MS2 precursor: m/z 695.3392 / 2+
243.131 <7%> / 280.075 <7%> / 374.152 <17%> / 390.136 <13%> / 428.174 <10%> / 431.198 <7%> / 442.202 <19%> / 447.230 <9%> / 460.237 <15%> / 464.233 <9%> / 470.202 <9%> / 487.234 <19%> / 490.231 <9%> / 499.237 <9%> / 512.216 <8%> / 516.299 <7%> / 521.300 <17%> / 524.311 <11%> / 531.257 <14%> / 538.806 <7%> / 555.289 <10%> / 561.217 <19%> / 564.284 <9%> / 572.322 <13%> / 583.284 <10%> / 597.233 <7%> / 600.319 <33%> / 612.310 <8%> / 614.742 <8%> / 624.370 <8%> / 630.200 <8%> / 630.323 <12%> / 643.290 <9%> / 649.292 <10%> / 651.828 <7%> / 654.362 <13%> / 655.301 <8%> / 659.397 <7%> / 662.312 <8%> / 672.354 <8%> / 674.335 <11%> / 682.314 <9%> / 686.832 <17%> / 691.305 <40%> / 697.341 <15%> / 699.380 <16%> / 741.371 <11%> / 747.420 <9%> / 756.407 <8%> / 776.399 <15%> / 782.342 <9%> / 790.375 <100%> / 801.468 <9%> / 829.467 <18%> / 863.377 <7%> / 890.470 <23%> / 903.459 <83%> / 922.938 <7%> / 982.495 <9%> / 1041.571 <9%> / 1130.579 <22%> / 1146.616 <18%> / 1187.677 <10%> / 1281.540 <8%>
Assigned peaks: 790.375 is y(7) | 903.459 is y(8) | 691.305 is y(6) | 600.319 is b(6) | 1130.579 is y(10) | 487.234 is b(5) | 686.832 is parent-NH3++ | 374.152 is b(4) | 699.380 is b(7) | 572.322 is a(6)
Rank 1: AGMNLLVEDWGGK [fairly confident, 90%]
Calculated monoisotopic mass: 1388.6758 Da; Intensity explained: 39%; Bond coverage: 5 of 12; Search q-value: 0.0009; Species: Flavobacterium johnsoniae; Precursor neutral mass: 1388.664 Da

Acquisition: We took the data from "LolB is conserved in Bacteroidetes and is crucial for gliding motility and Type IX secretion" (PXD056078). The sample originates from Flavobacterium johnsoniae. Digested with trypsin. MS instrument: timsTOF Pro.